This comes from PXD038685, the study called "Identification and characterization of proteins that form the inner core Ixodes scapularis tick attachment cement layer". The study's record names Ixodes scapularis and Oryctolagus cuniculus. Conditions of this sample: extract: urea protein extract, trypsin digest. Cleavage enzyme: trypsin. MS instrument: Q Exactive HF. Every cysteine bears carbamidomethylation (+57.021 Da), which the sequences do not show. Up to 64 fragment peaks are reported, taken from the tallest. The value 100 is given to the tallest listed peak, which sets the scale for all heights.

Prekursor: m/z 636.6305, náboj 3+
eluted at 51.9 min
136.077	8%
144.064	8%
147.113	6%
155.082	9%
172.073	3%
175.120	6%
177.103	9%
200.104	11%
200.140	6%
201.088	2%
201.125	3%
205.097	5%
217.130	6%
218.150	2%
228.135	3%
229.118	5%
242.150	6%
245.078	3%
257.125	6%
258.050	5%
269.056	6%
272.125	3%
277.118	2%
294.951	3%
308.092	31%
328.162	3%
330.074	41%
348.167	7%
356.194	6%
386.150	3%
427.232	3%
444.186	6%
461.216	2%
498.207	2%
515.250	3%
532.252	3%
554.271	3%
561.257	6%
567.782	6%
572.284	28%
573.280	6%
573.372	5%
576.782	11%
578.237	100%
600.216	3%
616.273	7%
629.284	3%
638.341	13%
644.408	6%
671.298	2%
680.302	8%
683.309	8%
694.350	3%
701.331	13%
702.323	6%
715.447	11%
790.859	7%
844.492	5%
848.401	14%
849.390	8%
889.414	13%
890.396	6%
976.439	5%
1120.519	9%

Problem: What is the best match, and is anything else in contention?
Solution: {"AGAQGFQQGSGAFQ(deam)GGSSHK": 0.99}

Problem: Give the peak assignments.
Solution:
* 147.11 = y1
* 515.25 = y5
* 572.28 = y6
* 701.33 = y7
* 848.40 = y8
* 976.44 = y10
* 1120.52 = y12
* 790.86 = y16^2+
* 890.40 = y18^2+
* 200.10 = b3
* 328.16 = b4
* 532.25 = b6
* 177.10 = y3-18^2+
* 554.27 = y6-18
* 683.31 = y7-18
* 616.27 = y13-17^2+
* 680.30 = y14-17^2+
* 257.13 = int. GAQ
* 461.22 = int. QGFQ

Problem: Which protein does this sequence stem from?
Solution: Glycine-rich secreted protein, putative (IscW_ISCW021554, B7Q6J3, Ixodes scapularis), residues 219 to 238.

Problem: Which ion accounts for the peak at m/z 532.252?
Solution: m/z 532.252 corresponds to b6, i.e. the first 6 residues (AGAQGF), charge 1+.